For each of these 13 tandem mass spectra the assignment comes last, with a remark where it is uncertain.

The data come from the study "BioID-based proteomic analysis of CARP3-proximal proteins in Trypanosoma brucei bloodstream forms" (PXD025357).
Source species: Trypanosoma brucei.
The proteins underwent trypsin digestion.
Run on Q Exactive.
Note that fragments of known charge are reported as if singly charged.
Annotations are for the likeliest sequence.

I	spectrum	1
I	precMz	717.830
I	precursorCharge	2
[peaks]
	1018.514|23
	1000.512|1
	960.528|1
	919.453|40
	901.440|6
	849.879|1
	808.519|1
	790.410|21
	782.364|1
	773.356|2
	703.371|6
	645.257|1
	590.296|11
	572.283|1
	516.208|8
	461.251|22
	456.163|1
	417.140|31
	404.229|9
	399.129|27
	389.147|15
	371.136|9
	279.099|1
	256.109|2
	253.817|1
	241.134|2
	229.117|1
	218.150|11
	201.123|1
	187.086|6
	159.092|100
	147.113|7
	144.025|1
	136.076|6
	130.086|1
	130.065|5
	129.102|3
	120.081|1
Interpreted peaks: {"y1-H2O": 129.102, "y1-NH3": 130.086, "y1": 147.113, "W immonium": 159.092, "y2-NH3": 201.123, "y2": 218.150, "int(VE)": 229.117, "a3": 389.147, "b3-H2O": 399.129, "y3": 404.229, "b3": 417.140, "y4": 461.251, "b4": 516.208, "y5-H2O": 572.283, "y5": 590.296, "b5": 645.257, "y6": 703.371, "y7": 790.410, "y8-H2O": 901.440, "y8": 919.453, "y9-H2O": 1000.512, "y9": 1018.514}
Rank 1: [Formyl]-DSWVESLEGWAK (0.65) / DS[Formyl]WVESLEGWAK (0.20)
The site of the modification is ambiguous.
Species: Trypanosoma brucei

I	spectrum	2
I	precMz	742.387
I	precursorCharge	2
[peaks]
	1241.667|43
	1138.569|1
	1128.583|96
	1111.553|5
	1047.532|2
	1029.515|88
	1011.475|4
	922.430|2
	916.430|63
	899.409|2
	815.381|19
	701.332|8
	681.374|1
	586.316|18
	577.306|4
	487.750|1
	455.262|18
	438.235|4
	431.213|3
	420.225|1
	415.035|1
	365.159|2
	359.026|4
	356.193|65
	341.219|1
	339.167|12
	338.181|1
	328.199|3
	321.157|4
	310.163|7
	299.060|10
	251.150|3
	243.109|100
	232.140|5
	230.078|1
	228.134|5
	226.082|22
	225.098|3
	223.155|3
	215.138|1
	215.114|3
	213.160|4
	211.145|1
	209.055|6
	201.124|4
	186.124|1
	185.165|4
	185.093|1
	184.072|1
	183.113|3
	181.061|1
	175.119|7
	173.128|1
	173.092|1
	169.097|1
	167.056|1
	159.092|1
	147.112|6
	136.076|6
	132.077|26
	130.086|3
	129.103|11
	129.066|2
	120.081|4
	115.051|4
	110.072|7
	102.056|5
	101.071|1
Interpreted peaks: {"Q immonium": 101.071, "y1": 175.119, "int(IV-CO)": 185.165, "int(IV)": 213.160, "a2": 215.114, "int(IT)": 215.138, "b2-H2O": 225.098, "b2-NH3": 226.082, "int(ND)": 230.078, "y2": 232.140, "b2": 243.109, "a3": 328.199, "b3-H2O": 338.181, "b3-NH3": 339.167, "int(QIV)": 341.219, "b3": 356.193, "b4-NH3": 438.235, "b4": 455.262, "y3": 586.316, "y5": 815.381, "y6-NH3": 899.409, "y6": 916.430, "y7": 1029.515, "y8-NH3": 1111.553, "y8": 1128.583, "y9": 1241.667}
Rank 1: NQIVITNDK[Biotin]GR (0.90)
Elemental formula: C62H106N20O20S | Theoretical neutral mass: 1482.7613 Da | Order taken from the database: N1-Q2, N7-D8

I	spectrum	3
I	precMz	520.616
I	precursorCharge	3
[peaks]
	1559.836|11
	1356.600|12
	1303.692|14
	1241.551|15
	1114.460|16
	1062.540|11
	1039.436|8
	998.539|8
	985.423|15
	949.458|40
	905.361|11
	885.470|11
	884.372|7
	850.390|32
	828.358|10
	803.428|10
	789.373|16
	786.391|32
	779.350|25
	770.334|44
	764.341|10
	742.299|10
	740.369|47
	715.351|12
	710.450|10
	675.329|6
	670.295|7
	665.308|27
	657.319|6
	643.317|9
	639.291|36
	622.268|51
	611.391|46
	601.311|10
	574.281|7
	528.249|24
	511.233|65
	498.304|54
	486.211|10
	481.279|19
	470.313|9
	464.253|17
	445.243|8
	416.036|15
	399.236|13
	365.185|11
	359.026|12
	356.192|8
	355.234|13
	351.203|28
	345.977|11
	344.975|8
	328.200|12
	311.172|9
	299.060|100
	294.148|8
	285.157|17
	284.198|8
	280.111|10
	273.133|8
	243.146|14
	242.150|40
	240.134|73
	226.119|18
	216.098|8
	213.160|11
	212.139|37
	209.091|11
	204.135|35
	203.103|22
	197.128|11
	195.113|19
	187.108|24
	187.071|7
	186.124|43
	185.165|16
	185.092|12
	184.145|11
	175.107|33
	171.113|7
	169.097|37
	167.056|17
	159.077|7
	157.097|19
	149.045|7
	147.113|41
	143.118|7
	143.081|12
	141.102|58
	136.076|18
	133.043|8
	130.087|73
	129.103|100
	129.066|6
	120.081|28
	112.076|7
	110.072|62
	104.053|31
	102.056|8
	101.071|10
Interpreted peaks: {"a1": 101.071, "M immonium": 104.053, "H immonium": 110.072, "b1": 129.066, "y1-H2O": 129.103, "y1-NH3": 130.087, "Y immonium": 136.076, "y1": 147.113, "b2-NH3": 240.134, "int(AAV)": 242.150, "int(AVI)": 284.198, "int(VAN)": 285.157, "y2": 294.148, "b3-NH3": 311.172, "b3": 328.200, "int(AAVI)": 355.234, "y3": 365.185, "b4": 399.236, "y4-CH4SO": 464.253, "b5-NH3": 481.279, "int(ANHY)": 486.211, "b5": 498.304, "y4": 528.249, "y5-CH4SO": 601.311, "b6": 611.391, "y5": 665.308, "b7": 710.450, "y6-CH4SO": 715.351, "y6": 779.350, "y7-CH4SO": 786.391, "y7": 850.390, "y8": 949.458, "y9-CH4SO": 998.539, "y9": 1062.540, "y12": 1303.692, "precursor": 1559.836}
Rank 1: [Carbamidomethyl]-AKAAVIVANHYAM[Oxidation]K (0.80) / AK[Carbamidomethyl]AAVIVANHYAM[Oxidation]K (0.10)
The site of the modification is ambiguous.
Species: Trypanosoma brucei

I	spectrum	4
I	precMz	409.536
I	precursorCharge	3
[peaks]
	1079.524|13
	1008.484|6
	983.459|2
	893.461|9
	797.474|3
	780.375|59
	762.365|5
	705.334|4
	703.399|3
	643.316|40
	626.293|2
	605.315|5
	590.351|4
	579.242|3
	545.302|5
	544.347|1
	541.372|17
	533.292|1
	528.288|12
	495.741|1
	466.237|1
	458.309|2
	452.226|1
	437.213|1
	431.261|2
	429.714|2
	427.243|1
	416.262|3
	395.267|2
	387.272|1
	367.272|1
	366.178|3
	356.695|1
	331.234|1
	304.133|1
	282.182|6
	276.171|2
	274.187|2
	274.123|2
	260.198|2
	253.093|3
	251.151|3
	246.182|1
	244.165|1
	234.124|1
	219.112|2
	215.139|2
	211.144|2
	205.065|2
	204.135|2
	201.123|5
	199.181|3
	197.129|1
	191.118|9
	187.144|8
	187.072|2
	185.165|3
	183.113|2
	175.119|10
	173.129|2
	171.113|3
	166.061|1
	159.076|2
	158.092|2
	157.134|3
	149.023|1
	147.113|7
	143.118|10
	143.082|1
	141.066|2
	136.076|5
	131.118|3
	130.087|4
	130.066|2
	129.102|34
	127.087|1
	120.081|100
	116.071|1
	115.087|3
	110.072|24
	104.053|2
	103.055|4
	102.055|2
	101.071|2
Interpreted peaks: {"H immonium": 110.072, "F immonium": 120.081, "y1-NH3": 158.092, "int(AD-CO)": 159.076, "y1": 175.119, "int(AD)": 187.072, "a2": 191.118, "b2": 219.112, "int(LH)": 251.151, "int(HD)": 253.093, "y2": 274.187, "int(DLH)": 366.178, "y3": 427.243, "int(ADLH)": 437.213, "y8-H2O++": 495.741, "y4": 528.288, "y5-NH3": 626.293, "y5": 643.316, "y6-H2O": 762.365, "y6": 780.375, "y7": 893.461, "y8": 1008.484, "y9": 1079.524}
Rank 1: FADLHDTH[Oxidation]VR (0.90)
Elemental formula: C53H79N17O17 | Theoretical neutral mass: 1225.5840 Da | Species: Trypanosoma brucei | Order taken from the database: none

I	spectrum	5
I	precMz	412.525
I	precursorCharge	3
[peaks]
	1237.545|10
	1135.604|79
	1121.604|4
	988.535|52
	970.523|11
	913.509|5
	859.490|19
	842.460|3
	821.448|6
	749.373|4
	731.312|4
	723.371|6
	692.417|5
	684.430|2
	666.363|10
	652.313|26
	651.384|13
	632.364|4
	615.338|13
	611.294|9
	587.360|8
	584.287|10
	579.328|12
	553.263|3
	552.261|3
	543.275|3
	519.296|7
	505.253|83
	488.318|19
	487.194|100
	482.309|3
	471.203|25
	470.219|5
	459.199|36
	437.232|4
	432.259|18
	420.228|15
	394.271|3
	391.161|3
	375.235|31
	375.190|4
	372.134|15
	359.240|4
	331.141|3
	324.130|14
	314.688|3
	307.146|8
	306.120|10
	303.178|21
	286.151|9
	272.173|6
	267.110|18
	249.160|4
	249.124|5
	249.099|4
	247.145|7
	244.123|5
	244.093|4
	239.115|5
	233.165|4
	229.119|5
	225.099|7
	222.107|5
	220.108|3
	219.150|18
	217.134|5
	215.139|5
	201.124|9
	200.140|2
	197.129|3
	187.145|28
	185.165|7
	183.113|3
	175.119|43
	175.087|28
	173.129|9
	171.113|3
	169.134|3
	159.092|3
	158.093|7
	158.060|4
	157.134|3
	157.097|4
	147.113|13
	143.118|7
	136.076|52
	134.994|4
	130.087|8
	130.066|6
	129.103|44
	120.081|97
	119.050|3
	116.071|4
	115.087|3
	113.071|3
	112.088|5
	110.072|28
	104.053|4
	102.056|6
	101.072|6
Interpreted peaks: {"Q immonium": 101.072, "E immonium": 102.056, "H immonium": 110.072, "R-NH3 immonium": 112.088, "F immonium": 120.081, "Y immonium": 136.076, "y1-NH3": 158.093, "W immonium": 159.092, "y1": 175.119, "a2": 239.115, "b2-H2O": 249.099, "b2": 267.110, "y2-NH3": 286.151, "y2": 303.178, "b3-H2O": 306.120, "b3": 324.130, "int(W[Oxidation]Q)": 331.141, "y5++": 375.190, "a4": 459.199, "b4": 487.194, "y3": 505.253, "b6": 731.312, "y5": 749.373}
Rank 1: HEGYPFW[Oxidation]QR (0.75)

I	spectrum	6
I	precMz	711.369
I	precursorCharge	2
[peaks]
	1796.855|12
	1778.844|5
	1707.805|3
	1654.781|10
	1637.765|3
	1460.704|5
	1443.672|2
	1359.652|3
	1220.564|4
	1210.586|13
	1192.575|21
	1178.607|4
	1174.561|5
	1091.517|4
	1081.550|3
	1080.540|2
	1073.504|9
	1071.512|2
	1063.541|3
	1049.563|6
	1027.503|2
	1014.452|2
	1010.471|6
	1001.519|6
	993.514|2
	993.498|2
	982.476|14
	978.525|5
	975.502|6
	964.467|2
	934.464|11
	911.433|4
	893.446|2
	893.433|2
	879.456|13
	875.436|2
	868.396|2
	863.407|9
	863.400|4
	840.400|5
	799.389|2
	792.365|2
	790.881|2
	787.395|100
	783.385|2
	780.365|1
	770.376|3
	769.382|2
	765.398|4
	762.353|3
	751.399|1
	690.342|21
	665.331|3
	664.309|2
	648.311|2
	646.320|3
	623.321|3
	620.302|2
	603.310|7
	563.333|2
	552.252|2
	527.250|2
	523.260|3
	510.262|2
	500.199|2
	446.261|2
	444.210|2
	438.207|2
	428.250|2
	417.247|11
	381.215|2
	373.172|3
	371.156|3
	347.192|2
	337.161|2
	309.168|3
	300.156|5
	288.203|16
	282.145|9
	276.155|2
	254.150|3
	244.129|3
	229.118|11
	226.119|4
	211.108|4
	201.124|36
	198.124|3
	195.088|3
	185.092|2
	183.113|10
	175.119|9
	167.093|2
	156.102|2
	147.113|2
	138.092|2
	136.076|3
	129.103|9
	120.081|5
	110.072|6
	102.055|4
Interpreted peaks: {"E immonium": 102.055, "y1-H2O": 129.103, "Y immonium": 136.076, "y1": 147.113, "y2-NH3": 201.124, "b2-H2O": 226.119, "b2": 244.129, "b3": 373.172, "y3": 381.215, "b4": 444.210, "y5-H2O": 620.302, "y6": 751.399, "y8": 879.456, "y9": 978.525, "y10": 1049.563, "y11": 1178.607}
Rank 1: N[Deamidated]KEAVGALQEYAK (0.98)
Elemental formula: C62H100N16O22 | Theoretical neutral mass: 1420.7198 Da | Species: Trypanosoma brucei | Order taken from the database: N1-K2, G6-A7, L8-E10, Y11-A12

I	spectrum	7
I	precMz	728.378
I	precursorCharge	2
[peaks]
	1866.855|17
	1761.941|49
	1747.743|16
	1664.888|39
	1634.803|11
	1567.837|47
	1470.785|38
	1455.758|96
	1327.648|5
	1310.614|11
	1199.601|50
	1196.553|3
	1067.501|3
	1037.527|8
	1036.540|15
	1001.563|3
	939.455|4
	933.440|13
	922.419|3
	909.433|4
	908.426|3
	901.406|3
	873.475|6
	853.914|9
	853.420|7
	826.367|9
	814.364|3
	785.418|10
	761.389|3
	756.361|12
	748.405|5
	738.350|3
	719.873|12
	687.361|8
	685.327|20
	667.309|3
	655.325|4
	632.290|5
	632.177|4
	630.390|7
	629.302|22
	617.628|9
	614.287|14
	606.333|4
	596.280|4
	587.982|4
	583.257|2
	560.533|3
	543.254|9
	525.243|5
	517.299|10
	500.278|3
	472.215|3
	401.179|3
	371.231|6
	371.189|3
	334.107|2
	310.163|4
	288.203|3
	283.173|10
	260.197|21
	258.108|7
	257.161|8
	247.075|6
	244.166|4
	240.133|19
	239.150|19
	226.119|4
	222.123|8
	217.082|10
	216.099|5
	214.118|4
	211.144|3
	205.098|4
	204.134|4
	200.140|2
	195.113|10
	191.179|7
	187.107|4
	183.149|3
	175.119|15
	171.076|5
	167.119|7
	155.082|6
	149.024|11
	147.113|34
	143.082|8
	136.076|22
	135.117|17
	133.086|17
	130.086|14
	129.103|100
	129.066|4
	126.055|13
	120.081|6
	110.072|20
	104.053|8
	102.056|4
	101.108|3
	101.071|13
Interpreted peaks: {"Q immonium": 101.071, "a1": 101.108, "E immonium": 102.056, "y1-H2O": 129.103, "y1-NH3": 130.086, "Y immonium": 136.076, "y1": 147.113, "b2-H2O": 239.150, "b2-NH3": 240.133, "b2": 257.161, "y2": 260.197, "y3-H2O": 371.231, "y4-NH3": 500.278, "y4": 517.299, "y5": 630.390, "b10++": 655.325, "precursor-NH3++": 719.873, "b6": 826.367, "y7": 873.475, "b7-NH3": 922.419, "b7": 939.455, "y8": 1036.540, "b8": 1067.501, "b9": 1196.553, "y9": 1199.601, "y10-NH3": 1310.614, "y10": 1327.648, "precursor": 1455.758}
Rank 1: KQYYN[Deamidated]QIQELK (0.55) / KQYYNQ[Deamidated]IQELK (0.45)
The site of the modification is ambiguous.
Species: Trypanosoma brucei

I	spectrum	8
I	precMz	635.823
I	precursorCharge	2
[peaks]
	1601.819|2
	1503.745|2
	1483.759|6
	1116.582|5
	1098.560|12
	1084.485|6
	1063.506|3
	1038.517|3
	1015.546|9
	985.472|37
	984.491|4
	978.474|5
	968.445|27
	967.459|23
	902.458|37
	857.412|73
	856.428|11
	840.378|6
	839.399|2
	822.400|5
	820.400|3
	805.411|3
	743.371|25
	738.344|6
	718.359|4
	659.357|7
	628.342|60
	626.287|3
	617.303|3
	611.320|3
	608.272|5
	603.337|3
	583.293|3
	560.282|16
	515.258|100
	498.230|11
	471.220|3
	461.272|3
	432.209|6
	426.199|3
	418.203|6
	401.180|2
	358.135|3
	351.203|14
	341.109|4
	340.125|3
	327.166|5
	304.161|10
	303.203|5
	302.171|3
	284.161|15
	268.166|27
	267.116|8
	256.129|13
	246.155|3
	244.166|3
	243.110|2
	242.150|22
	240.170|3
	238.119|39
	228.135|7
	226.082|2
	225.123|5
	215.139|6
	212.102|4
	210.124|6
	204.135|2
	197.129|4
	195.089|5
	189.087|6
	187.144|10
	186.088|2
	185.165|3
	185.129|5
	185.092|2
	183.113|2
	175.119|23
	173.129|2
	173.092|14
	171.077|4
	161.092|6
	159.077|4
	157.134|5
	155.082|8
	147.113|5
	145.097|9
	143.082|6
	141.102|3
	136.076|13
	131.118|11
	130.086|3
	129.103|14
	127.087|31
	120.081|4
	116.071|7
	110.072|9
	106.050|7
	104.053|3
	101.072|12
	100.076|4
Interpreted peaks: {"Q immonium": 101.072, "a2": 145.097, "b2-H2O": 155.082, "b2": 173.092, "y1": 175.119, "int(TL-CO)": 187.144, "int(TL-H2O)": 197.129, "int(PN)": 212.102, "int(TL)": 215.139, "int(LQ)": 242.150, "int(QN)": 243.110, "b3-H2O": 268.166, "y2": 304.161, "int(QNN[Deamidated])": 358.135, "y3-NH3": 401.180, "y3": 418.203, "int(LQNN[Deamidated])": 471.220, "y4-NH3": 498.230, "y4": 515.258, "y5-NH3": 611.320, "y5": 628.342, "y6": 743.371, "y7-H2O": 839.399, "y7-NH3": 840.378, "y7": 857.412, "y8-H2O": 967.459, "y8-NH3": 968.445, "y8": 985.472, "y9": 1098.560}
Rank 1: ATLQNN[Deamidated]LPNER (0.99)
Elemental formula: C52H87N17O20 | Theoretical neutral mass: 1269.6313 Da | Species: Trypanosoma brucei | Order taken from the database: A1-T2

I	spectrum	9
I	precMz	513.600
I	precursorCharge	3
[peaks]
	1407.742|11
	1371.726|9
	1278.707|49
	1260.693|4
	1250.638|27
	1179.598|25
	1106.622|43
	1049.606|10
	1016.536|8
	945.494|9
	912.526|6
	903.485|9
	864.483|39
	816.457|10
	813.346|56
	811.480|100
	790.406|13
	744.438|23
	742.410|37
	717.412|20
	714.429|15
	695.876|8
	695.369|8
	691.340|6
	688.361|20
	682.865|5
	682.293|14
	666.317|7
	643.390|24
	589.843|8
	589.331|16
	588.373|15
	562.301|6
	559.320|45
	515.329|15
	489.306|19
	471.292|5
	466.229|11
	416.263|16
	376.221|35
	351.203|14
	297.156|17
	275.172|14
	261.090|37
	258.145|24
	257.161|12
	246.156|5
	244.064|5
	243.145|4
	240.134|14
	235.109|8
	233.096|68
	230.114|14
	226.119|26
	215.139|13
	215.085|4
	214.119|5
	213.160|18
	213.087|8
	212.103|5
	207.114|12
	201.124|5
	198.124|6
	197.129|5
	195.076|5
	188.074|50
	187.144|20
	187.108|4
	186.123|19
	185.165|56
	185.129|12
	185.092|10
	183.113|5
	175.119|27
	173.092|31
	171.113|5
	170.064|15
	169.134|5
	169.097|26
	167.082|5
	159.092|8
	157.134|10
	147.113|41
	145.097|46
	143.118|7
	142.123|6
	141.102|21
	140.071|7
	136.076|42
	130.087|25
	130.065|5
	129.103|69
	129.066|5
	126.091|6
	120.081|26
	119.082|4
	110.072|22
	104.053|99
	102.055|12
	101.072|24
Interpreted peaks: {"Q immonium": 101.072, "E immonium": 102.055, "M immonium": 104.053, "F immonium": 120.081, "y1-H2O": 129.103, "y1-NH3": 130.087, "y1": 147.113, "int(TAG-H2O)": 212.103, "int(TAG)": 230.114, "a2": 233.096, "y2-H2O": 257.161, "y2-NH3": 258.145, "b2": 261.090, "y2": 275.172, "y3": 376.221, "y4-H2O": 471.292, "y4": 489.306, "y5": 588.373, "y10++": 589.331, "y12-H2O++": 695.369, "y12-H2O++ iso1": 695.876, "y6": 717.412, "y7": 864.483, "y8": 1049.606, "y9": 1106.622, "y11-H2O": 1260.693, "y11": 1278.707, "y12": 1407.742}
Rank 1: METAGK[Carbamidomethyl]FEVLTQK (0.90)
Elemental formula: C67H111N17O22S | Theoretical neutral mass: 1537.7810 Da | Species: Trypanosoma brucei | Order taken from the database: none

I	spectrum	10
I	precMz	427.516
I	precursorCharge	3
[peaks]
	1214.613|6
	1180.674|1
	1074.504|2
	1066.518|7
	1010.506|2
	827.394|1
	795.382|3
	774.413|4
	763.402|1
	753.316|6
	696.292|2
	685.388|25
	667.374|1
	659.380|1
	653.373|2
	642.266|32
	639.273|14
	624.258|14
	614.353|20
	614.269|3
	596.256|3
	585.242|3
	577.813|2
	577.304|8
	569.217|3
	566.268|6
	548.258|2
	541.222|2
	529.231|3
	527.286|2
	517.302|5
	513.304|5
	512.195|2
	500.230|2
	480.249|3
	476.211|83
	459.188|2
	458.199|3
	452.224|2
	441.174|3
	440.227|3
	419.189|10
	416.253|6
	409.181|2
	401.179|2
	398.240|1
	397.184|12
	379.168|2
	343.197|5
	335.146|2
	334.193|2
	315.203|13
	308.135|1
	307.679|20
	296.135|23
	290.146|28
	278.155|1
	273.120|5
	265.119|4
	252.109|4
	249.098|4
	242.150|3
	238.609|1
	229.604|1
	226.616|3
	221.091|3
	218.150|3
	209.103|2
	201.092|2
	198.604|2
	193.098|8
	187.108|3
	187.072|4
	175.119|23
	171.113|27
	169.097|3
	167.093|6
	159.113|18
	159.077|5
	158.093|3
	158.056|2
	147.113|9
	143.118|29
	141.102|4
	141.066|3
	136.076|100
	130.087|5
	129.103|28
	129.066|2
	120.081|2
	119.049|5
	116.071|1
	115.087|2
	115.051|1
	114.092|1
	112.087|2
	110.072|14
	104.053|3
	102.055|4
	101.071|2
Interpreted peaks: {"E immonium": 102.055, "M immonium": 104.053, "H immonium": 110.072, "R-NH3 immonium": 112.087, "int(GG)": 115.051, "Y immonium": 136.076, "y1-NH3": 158.093, "b1": 159.077, "y1": 175.119, "int(GE)": 187.072, "int(GY-CO)": 193.098, "y3-H2O++": 201.092, "int(GY)": 221.091, "y4-H2O++": 229.604, "y4++": 238.609, "y2-NH3": 273.120, "y2": 290.146, "b2": 296.135, "b3-H2O": 379.168, "b3": 397.184, "y3-H2O": 401.179, "y3": 419.189, "y4-H2O": 458.199, "y4-NH3": 459.188, "y4": 476.211, "b5": 585.242, "a6": 614.269, "b6-H2O": 624.258, "y5": 639.273, "b6": 642.266, "y6": 696.292, "y7": 753.316}
Rank 1: [Carbamidomethyl]-THTMGGYGEDR (0.70) / TH[Carbamidomethyl]TMGGYGEDR (0.15)
The site of the modification is ambiguous.
Species: Trypanosoma brucei

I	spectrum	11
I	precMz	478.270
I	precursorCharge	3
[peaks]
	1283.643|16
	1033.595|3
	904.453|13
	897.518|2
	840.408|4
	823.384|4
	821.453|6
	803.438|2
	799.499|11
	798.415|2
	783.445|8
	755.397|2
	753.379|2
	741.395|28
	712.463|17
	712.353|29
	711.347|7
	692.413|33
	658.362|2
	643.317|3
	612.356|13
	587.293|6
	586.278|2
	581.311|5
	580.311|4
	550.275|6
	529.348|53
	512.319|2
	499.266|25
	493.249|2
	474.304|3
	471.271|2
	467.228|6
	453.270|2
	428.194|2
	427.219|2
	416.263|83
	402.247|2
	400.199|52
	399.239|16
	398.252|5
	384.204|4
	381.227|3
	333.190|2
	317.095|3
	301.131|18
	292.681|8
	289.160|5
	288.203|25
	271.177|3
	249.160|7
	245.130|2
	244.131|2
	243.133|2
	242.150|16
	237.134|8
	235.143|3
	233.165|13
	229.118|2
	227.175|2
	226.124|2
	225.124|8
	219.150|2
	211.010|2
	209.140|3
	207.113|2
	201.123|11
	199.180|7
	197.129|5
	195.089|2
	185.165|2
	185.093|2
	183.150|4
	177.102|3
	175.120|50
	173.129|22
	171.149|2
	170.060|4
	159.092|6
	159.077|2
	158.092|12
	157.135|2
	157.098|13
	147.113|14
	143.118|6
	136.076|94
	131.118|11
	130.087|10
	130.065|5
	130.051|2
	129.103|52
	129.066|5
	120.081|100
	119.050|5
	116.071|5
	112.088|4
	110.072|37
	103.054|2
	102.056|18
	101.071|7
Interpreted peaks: {"Q immonium": 101.071, "E immonium": 102.056, "H immonium": 110.072, "R-NH3 immonium": 112.088, "F immonium": 120.081, "Y immonium": 136.076, "y1-NH3": 158.092, "y1": 175.120, "a2": 219.150, "int(LE-H2O)": 225.124, "int(LQ)": 242.150, "int(LE)": 243.133, "y2-NH3": 271.177, "y2": 288.203, "int(FH[Oxidation])": 301.131, "y3-H2O": 398.252, "y3-NH3": 399.239, "b3": 400.199, "y3": 416.263, "a4": 471.271, "b4": 499.266, "y4-NH3": 512.319, "y4": 529.348, "b5": 612.356, "y10-H2O++": 658.362, "y5": 692.413, "b6": 741.395, "y6-H2O": 803.438, "y6": 821.453, "b7": 904.453}
Rank 1: VFH[Oxidation]VLEYLQLR (0.70)

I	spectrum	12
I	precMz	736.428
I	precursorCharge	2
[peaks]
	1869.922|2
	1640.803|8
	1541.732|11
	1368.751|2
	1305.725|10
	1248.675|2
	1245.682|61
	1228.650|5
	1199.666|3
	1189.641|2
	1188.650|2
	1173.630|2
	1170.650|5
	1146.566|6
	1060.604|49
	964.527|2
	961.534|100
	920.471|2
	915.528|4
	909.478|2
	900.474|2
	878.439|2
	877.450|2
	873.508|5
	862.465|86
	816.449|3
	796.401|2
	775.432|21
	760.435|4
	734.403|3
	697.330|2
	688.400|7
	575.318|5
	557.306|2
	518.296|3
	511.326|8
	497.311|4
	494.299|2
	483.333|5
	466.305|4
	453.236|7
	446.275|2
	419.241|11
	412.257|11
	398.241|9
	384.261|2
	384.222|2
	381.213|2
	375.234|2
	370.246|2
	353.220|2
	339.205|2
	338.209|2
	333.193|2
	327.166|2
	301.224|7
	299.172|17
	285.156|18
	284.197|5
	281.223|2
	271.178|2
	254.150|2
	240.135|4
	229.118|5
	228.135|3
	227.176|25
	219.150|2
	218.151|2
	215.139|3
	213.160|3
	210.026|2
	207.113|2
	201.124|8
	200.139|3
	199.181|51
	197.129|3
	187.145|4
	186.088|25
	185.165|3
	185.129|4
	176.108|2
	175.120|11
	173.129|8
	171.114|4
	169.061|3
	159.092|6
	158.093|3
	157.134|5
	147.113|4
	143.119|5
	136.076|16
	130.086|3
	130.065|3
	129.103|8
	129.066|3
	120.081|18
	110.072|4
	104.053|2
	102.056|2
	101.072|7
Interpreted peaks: {"Q immonium": 101.072, "int(IG-CO)": 143.119, "y1-NH3": 158.093, "int(IG)": 171.114, "int(SL-CO)": 173.129, "y1": 175.120, "int(GQ)": 186.088, "a2": 199.181, "int(QV-CO)": 200.139, "int(SL)": 201.124, "b2": 227.176, "int(QV)": 228.135, "y2-NH3": 271.178, "b3": 284.197, "int(GQV)": 285.156, "int(IGQ)": 299.172, "y3": 375.234, "int(GQVV)": 384.222, "a4": 384.261, "int(IGQV)": 398.241, "b4": 412.257, "y4": 446.275, "a5": 483.333, "b5-NH3": 494.299, "b5": 511.326, "y5-H2O": 557.306, "y5": 575.318, "y6": 688.400, "y7": 775.432, "y8": 862.465, "y9": 961.534, "y10": 1060.604, "y11-H2O": 1170.650, "y11": 1188.650, "y12-NH3": 1228.650, "y12": 1245.682}
Rank 1: LIGQVVSSLT[Formyl]ASLR (0.90)
Elemental formula: C64H114N18O21 | Theoretical neutral mass: 1470.8406 Da | Species: Trypanosoma brucei | Order taken from the database: S12-L13

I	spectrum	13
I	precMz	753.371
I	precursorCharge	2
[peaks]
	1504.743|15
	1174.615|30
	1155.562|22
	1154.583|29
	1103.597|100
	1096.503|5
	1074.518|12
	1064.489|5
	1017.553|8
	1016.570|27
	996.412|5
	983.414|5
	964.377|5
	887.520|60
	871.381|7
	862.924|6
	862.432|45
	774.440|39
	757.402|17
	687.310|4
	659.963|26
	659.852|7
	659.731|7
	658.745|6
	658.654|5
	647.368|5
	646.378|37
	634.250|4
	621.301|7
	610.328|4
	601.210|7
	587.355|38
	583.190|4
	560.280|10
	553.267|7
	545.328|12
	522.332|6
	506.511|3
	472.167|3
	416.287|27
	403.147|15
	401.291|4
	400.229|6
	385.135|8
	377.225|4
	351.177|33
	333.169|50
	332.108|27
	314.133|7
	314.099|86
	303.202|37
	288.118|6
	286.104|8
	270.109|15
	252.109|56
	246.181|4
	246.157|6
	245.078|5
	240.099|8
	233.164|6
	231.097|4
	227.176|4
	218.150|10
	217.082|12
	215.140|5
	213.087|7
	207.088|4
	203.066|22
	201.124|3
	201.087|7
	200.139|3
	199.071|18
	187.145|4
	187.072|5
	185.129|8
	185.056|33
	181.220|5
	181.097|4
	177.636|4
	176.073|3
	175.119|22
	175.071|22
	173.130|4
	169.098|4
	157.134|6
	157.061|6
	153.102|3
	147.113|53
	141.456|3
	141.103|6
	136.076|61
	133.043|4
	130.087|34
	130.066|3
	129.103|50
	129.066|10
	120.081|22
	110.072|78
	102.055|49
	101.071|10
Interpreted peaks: {"Q immonium": 101.071, "E immonium": 102.055, "y1-H2O": 129.103, "y1-NH3": 130.087, "y1": 147.113, "a2": 175.071, "a2 iso1": 176.073, "b2-H2O": 185.056, "int(SE-H2O)": 199.071, "int(EA)": 201.087, "b2": 203.066, "int(TE-H2O)": 213.087, "int(SE)": 217.082, "int(TE)": 231.097, "int(SEA-H2O)": 270.109, "int(SEA)": 288.118, "y2": 303.202, "b3-H2O": 314.099, "b3": 332.108, "b4-H2O": 385.135, "b4": 403.147, "y3": 416.287, "b5-H2O": 472.167, "y4": 545.328, "b6-H2O": 601.210, "y5": 646.378, "y6-NH3": 757.402, "y6": 774.440, "y7": 887.520, "y8": 1016.570, "y9": 1103.597, "y10": 1174.615}
Rank 1: DSEASEIQTELK[Formyl]K (0.90)
Elemental formula: C62H104N16O27 | Theoretical neutral mass: 1504.7257 Da | Species: Trypanosoma brucei | Order taken from the database: D1-S2